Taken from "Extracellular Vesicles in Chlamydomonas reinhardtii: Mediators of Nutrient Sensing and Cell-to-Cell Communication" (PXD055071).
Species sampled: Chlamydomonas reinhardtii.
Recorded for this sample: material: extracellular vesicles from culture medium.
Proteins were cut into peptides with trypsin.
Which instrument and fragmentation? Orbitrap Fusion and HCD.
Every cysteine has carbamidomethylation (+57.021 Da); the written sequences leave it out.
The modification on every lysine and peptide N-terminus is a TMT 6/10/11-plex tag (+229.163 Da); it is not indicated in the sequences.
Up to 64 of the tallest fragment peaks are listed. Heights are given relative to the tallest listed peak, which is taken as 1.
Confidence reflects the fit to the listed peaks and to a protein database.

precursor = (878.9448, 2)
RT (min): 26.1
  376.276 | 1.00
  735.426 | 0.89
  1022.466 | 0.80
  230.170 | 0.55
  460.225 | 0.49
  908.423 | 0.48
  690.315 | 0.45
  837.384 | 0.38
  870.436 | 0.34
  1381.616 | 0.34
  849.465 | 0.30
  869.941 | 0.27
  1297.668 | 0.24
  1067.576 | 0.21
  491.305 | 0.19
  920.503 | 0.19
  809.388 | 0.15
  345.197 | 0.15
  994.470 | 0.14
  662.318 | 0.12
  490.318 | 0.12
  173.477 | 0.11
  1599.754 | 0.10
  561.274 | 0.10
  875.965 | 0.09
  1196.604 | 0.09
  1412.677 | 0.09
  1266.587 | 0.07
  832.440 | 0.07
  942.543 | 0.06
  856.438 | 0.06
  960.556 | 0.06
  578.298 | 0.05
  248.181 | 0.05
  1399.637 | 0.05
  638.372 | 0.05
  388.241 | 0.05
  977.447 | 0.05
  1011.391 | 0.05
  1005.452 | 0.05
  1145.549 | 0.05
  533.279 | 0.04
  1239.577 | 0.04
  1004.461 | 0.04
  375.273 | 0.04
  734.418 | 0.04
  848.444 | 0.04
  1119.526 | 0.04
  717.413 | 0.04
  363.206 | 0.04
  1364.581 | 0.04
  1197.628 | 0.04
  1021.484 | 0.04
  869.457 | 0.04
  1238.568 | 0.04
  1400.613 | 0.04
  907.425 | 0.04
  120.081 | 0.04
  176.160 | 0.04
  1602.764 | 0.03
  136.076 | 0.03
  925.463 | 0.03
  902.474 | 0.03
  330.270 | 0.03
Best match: DDTEFANPFDK (prob. 99%)
Mods: only the fixed ones | Precursor mass error: +1.7 ppm | Protein match: RRM domain-containing protein (CHLRE_06g278239v5, A8J8W6) | Taxon: Chlamydomonas reinhardtii | Measured neutral mass: 1755.875 Da | Cleavage: one end was not made by the enzyme
Identified fragments:
  376.276 | 1.00 "y1"
  735.426 | 0.89 "y4"
  1022.466 | 0.80 "b7"
  230.170 | 0.55 "tag ion"
  460.225 | 0.49 "b2"
  908.423 | 0.48 "b6"
  690.315 | 0.45 "b4"
  837.384 | 0.38 "b5"
  870.436 | 0.34 "parent-NH3++"
  1381.616 | 0.34 "b10"
  849.465 | 0.30 "y5"
  869.941 | 0.27 "parent-H2O++"
  1297.668 | 0.24 "y9"
  1067.576 | 0.21 "y7"
  491.305 | 0.19 "y2"
  920.503 | 0.19 "y6"
  809.388 | 0.15 "a5"
  345.197 | 0.15 "b1"
  994.470 | 0.14 "a7"
  662.318 | 0.12 "a4"
  490.318 | 0.12 "?"
  173.477 | 0.11 "?"
  1599.754 | 0.10 "?"
  561.274 | 0.10 "b3"
  875.965 | 0.09 "?"
  1196.604 | 0.09 "y8"
  1412.677 | 0.09 "y10"
  1266.587 | 0.07 "b9"
  832.440 | 0.07 "y5-NH3"
  942.543 | 0.06 "?"
  856.438 | 0.06 "?"
  960.556 | 0.06 "?"
  578.298 | 0.05 "?"
  248.181 | 0.05 "?"
  1399.637 | 0.05 "?"
  638.372 | 0.05 "y3"
  388.241 | 0.05 "?"
  977.447 | 0.05 "?"
  1011.391 | 0.05 "?"
  1005.452 | 0.05 "?"
  1145.549 | 0.05 "?"
  533.279 | 0.04 "a3"
  1239.577 | 0.04 "?"
  1004.461 | 0.04 "b7-H2O"
  375.273 | 0.04 "?"
  734.418 | 0.04 "?"
  848.444 | 0.04 "?"
  1119.526 | 0.04 "b8"
  717.413 | 0.04 "y4-H2O"
  363.206 | 0.04 "?"
  1364.581 | 0.04 "b10-NH3"
  1197.628 | 0.04 "?"
  1021.484 | 0.04 "?"
  869.457 | 0.04 "?"
  1238.568 | 0.04 "?"
  1400.613 | 0.04 "?"
  907.425 | 0.04 "?"
  120.081 | 0.04 "F immonium"
  176.160 | 0.04 "?"
  1602.764 | 0.03 "?"
  136.076 | 0.03 "?"
  925.463 | 0.03 "?"
  902.474 | 0.03 "?"
  330.270 | 0.03 "?"